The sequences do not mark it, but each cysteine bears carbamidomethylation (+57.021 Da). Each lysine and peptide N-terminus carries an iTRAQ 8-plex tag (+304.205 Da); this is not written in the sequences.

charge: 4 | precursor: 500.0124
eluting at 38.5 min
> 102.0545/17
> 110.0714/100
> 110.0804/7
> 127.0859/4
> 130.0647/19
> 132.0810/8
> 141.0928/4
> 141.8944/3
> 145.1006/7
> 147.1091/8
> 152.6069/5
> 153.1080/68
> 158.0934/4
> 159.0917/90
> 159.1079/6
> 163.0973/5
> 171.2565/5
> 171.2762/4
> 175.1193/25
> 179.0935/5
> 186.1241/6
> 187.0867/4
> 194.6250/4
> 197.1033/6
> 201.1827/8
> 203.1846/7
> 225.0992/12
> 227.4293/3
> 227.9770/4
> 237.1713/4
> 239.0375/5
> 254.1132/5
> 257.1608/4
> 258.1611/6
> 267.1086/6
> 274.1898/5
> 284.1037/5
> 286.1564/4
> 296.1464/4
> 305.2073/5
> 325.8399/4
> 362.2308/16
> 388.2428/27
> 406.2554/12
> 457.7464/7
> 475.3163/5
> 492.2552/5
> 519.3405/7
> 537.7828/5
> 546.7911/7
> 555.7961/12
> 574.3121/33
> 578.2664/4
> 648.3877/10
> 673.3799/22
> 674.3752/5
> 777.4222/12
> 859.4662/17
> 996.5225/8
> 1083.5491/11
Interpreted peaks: 102.0545 imm(E), 110.0714 imm(H), 158.0934 y(1)-NH3, 159.0917 imm(W), 175.1193 y(1), 197.1033 int. HS-CO, 225.0992 int. HS, 257.1608 y(2)-NH3, 258.1611 int. WV-CO, 267.1086 int. EH, 274.1898 y(2), 286.1564 int. WV, 406.2554 b(1), 457.7464 b(5)++, 492.2552 b(6)-H2O++, 519.3405 b(2), 574.3121 y(4), 648.3877 b(3), 673.3799 y(5), 777.4222 b(4), 859.4662 y(6), 996.5225 y(7), 1083.5491 y(8)
Sequences that fit:
  TLEEHSHWVWNVR (prob. 99%)
Protein: EARP and GARP complex-interacting protein 1 (EIPR1, A0A8C2PMK7)
Species: Capra hircus
Order not shown by the fragments: W10-N11

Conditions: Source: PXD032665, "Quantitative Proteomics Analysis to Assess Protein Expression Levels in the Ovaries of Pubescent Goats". organism=Capra hircus. Conditions of this sample: strain: Anhui white goat; material: ovary; itraq mix: prepubertal and pubertal ovaries. The sample was digested using trypsin. Note that the instrument was Q Exactive HF.